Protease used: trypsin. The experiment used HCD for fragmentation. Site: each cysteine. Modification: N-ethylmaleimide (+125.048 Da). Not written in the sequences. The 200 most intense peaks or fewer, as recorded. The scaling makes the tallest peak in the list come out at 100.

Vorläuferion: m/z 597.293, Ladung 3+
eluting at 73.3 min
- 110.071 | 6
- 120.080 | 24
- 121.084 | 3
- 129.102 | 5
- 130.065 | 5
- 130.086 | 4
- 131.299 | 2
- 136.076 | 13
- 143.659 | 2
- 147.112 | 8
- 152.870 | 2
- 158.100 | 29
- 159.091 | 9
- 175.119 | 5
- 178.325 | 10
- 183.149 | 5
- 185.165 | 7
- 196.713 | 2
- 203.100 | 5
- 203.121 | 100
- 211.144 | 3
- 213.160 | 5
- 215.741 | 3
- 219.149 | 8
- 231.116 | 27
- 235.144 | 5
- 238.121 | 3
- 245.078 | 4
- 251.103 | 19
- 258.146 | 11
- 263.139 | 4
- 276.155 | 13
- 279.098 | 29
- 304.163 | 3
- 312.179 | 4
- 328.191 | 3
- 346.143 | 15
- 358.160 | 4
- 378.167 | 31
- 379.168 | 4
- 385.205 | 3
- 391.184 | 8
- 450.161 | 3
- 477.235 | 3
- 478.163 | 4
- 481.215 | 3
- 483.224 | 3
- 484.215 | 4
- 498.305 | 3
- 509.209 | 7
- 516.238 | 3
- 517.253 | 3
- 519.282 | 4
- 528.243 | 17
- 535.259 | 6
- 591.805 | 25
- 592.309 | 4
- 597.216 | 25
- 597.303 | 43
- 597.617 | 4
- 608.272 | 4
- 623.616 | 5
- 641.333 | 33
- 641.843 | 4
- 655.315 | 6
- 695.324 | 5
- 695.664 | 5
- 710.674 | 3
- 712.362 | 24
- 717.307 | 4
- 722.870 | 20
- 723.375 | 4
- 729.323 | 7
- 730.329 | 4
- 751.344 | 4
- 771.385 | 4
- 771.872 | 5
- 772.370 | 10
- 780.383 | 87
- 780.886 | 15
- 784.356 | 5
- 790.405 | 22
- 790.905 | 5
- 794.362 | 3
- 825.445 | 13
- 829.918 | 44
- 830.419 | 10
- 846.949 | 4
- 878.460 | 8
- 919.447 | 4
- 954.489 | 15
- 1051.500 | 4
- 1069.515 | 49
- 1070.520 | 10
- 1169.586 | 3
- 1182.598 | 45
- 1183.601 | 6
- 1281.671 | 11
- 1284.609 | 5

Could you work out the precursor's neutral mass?
With 1.00728 as the proton mass, (m/z − 1.00728) × 3 = 1788.857 Da.

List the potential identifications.
#1 MVDYVIDELALHDEK: 0.99

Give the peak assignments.
imm H 110.07, y1-H2O 129.10, y1-NH3 130.09, imm Y 136.08, y1 147.11, int VI-CO 185.17, a2 203.12, int VI 213.16, b2 231.12, int YV-CO 235.14, int DE 245.08, int DY-CO 251.10, y2-H2O 258.15, int YV 263.14, y2 276.16, int DY 279.10, b3 346.14, int IDE 358.16, int VDY 378.17, int VDY M+1 379.17, y3 391.18, int VDYV 477.24, a4 481.22, b4 509.21, y4 528.24, y9++ 535.26, y10++ 591.81, y10++ M+1 592.31, b5 608.27, y6 712.36, y12++ 722.87, y12++ M+1 723.38, y13-H2O++ 771.39, y13-NH3++ 771.87, y13++ 780.38, y13++ M+1 780.89, y7 825.45, y14++ 829.92, y14++ M+1 830.42, y8 954.49, y9-H2O 1051.50, y9 1069.52, y9 M+1 1070.52, y10 1182.60, y10 M+1 1183.60, y11 1281.67